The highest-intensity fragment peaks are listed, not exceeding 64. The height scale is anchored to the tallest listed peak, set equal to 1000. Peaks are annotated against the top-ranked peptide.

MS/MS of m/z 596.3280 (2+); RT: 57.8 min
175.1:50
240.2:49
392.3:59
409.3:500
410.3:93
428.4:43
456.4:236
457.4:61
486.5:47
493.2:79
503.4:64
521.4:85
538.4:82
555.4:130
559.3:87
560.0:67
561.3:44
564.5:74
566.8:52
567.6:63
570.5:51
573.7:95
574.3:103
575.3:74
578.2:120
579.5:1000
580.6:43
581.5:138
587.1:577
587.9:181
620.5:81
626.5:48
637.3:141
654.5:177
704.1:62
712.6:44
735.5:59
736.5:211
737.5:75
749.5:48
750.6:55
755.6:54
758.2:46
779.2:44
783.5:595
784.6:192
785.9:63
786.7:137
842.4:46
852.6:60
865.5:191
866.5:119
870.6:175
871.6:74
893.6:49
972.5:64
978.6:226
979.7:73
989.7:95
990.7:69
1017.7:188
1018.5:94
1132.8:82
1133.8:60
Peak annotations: 175.1 is y1, 409.3 is y3, 538.4 is y4, 637.3 is y5, 736.5 is y6, 865.5 is y7, 978.6 is y8, 456.4 is b3, 555.4 is b4, 654.5 is b5, 783.5 is b6, 870.6 is b7, 1017.7 is b8, 521.4 is y4-NH3, 620.5 is y5-NH3, 852.6 is b7-H2O, 428.4 is a3, 626.5 is a5, 587.1 is p-H2O^2+, 410.3 is y3 isotope, 457.4 is b3 isotope, 737.5 is y6 isotope, 784.6 is b6 isotope, 866.5 is y7 isotope, 871.6 is b7 isotope, 979.7 is y8 isotope, 1018.5 is b8 isotope
Peptide call: (cam)-RLEVVESFR - medium, 80%
Precursor neutral mass: 1190.641 Da

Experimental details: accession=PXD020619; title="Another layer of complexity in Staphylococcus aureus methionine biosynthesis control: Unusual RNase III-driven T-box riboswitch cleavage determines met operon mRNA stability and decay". The specimen is from Staphylococcus aureus subsp. aureus str. Newman. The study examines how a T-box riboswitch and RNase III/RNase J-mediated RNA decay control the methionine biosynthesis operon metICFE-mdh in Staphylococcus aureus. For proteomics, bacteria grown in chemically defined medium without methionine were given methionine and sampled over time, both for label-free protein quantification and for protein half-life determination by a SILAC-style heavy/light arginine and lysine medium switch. Conditions of this sample: strain: Newman; material: cells; medium: chemically defined medium without methionine; treatment: methionine addition after methionine deprivation; dose: 10 mM methionine; time: 60 min after methionine addition; method: Orbitrap Elite, label-free. Digestion protease: trypsin. Fragmented by CID. Low-resolution MS/MS; allow 0.5 m/z on fragment masses.